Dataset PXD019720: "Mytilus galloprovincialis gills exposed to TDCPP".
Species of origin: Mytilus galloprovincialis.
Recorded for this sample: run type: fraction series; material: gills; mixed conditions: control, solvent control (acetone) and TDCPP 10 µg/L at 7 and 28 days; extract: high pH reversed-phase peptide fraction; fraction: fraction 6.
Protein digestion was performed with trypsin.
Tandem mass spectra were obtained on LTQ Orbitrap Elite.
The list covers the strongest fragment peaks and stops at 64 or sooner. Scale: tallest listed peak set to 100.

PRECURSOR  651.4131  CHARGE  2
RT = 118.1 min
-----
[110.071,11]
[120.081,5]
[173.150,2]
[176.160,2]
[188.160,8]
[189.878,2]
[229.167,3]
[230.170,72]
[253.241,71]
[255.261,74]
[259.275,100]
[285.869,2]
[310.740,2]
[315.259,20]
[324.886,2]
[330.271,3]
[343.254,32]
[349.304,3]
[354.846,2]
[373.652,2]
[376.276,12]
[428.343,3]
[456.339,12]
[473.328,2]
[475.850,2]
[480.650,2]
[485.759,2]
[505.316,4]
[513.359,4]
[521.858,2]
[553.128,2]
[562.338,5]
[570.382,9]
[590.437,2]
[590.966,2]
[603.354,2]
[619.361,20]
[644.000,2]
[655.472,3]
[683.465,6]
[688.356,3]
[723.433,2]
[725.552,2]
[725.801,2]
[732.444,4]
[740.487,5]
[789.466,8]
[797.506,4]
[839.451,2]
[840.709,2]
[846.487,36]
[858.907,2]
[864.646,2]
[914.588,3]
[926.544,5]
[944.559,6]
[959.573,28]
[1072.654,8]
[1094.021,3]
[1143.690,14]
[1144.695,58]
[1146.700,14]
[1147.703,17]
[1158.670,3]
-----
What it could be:
- (+229.16)-LIGGLGGEK(+229.16)	very high
Mods: a TMT 6/10/11-plex tag on the N-terminus and a TMT 6/10/11-plex tag on K9
Elemental formula: C53[13C]8H106N12[15N]2O16
Theoretical neutral mass: 1300.8120 Da
Error: -0.3 ppm
Bonds covered: 8 of 8
Measured neutral mass: 1300.812 Da
Residues the ladder does not order: none
Peak identities: intact tag (230.170), y7 (846.487), b1 (343.254), y8 (959.573), a1 (315.259), y4 (619.361), y1 (376.276), b2 (456.339), b4 (570.382), y6 (789.466), b5 (683.465), b6 (740.487), b8 (926.544), y3 (562.338), y5 (732.444), b3 (513.359), y2 (505.316), b7 (797.506), a2 (428.343), a5 (655.472)